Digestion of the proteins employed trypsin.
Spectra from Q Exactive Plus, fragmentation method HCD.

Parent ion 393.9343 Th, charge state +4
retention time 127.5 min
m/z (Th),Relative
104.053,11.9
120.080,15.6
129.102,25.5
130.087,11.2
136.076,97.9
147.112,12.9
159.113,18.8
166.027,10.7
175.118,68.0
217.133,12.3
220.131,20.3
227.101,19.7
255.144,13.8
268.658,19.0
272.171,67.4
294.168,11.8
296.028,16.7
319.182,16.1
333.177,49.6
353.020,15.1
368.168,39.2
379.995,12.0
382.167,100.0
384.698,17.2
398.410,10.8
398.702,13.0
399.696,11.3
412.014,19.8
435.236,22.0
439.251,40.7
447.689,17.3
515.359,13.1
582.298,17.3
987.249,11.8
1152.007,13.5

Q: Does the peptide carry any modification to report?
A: Yes. To be listed: phosphorylation on S4.

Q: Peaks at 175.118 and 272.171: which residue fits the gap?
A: Here the gap is 97.053, a match for proline (P) with its residue mass of 97.053.

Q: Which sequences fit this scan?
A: RRGS[Phospho]PEMPFYPR (99%)

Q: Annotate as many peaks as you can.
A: {"M immonium": 104.053, "F immonium": 120.080, "Y immonium": 136.076, "y1": 175.118, "b4-H3PO4++": 220.131, "int(PE)": 227.101, "y2-NH3": 255.144, "b5-H3PO4++": 268.658, "y2": 272.171, "b6-H3PO4++": 333.177, "b6++": 382.167, "b7-H3PO4++": 398.702, "y3": 435.236, "b4-H3PO4": 439.251, "b7++": 447.689, "y4": 582.298}

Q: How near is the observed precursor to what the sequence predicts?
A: We calculate m/z 393.9340, so the error is +0.8 ppm.

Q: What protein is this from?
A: PR domain zinc finger protein 1 (PRDM1, O75626), residues 285 to 296.

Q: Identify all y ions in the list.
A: y1, y2, y3 and y4.